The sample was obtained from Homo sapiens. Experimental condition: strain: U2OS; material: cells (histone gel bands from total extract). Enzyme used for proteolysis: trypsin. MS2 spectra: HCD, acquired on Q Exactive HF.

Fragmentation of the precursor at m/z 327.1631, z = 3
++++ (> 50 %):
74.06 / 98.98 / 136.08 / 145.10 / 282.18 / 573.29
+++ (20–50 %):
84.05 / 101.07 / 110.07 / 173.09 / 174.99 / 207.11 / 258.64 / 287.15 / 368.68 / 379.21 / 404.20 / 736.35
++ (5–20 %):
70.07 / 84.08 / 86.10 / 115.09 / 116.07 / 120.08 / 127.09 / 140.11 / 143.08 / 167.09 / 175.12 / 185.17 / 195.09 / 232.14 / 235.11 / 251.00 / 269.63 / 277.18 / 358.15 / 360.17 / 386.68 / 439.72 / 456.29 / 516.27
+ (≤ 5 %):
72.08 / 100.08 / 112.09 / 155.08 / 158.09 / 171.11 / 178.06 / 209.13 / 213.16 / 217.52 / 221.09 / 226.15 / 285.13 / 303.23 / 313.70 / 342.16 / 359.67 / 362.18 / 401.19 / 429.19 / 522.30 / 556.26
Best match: TAAYGHFGR, probability 99%
Modified residues: none | Formula: C44H62N14O12 | Monoisotopic mass: 978.4672 Da | Precursor error: +0.3 ppm | Share of listed intensity explained: 70% | Cleavages seen: 8 of 8 | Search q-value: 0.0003 | Source protein: S-adenosylmethionine synthase isoform type-2 (MAT2A, P31153) | Residues: 374-382 | Protein's organism: Homo sapiens | Order taken from the database: none
Peak labels: a_2 145.10, y_5 573.29, Y immonium 136.08, a_1 74.06, y_4^2+ 258.64, y_6^2+ 368.68, internal AY-CO 207.11, y_3 379.21, y_5^2+ 287.15, b_2 173.09, y_7^2+ 404.20, y_6 736.35, H immonium 110.07, internal AA-CO 115.09, y_4 516.27, internal GH 195.09, y_2 232.14, y_1 175.12, internal AA 143.08, F immonium 120.08, y_8^2+ 439.72, internal AY 235.11, internal GH-CO 167.09, internal YGH 358.15, y_6-NH3^2+ 360.17, internal GHF 342.16, b_2-H2O 155.08, y_5-NH3 556.26, y_1-NH3 158.09, R-NH3 immonium 112.09, y_3-NH3 362.18, internal AYGH 429.19, internal HF 285.13, internal YG 221.09